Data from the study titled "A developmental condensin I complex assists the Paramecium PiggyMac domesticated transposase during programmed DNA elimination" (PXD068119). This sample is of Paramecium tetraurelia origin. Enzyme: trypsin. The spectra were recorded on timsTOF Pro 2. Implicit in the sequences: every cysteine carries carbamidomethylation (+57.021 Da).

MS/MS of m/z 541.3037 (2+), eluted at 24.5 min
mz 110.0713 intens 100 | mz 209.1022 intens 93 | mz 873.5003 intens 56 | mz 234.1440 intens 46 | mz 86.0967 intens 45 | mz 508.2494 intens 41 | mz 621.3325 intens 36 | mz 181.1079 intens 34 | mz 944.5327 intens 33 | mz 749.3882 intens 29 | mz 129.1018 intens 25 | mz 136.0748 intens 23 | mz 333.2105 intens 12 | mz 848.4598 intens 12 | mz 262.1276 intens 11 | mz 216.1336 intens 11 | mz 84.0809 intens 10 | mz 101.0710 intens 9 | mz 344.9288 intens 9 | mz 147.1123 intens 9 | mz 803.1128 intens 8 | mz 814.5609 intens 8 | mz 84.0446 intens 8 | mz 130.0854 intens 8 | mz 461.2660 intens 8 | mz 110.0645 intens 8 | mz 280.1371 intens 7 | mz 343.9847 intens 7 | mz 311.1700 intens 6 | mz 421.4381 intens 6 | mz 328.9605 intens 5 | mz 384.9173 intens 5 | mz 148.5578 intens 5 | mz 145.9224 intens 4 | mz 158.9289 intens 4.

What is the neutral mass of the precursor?
It comes to 1080.593 Da, via (m/z − 1.00728) × 2.

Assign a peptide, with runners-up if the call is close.
HAALDIQVSK
ID confidence: 99%
Not ruled out: none

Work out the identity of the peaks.
84.0446 → immonium Q-NH3
84.0809 → immonium K-NH3
86.0967 → immonium L/I
101.0710 → immonium Q
110.0713 → immonium H
129.1018 → y1-H2O
130.0854 → y1-NH3
147.1123 → y1
181.1079 → a2
209.1022 → b2
216.1336 → y2-H2O
234.1440 → y2
262.1276 → b3-H2O
280.1371 → b3
311.1700 → b6++
333.2105 → y3
461.2660 → y4
508.2494 → b5
621.3325 → b6
749.3882 → b7
848.4598 → b8
873.5003 → y8
944.5327 → y9

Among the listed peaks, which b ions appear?
b2, b3, b5, b6, b7 and b8.

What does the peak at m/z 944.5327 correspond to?
Identity of m/z 944.5327: y9 - the last 9 residues (AALDIQVSK), charge 1+.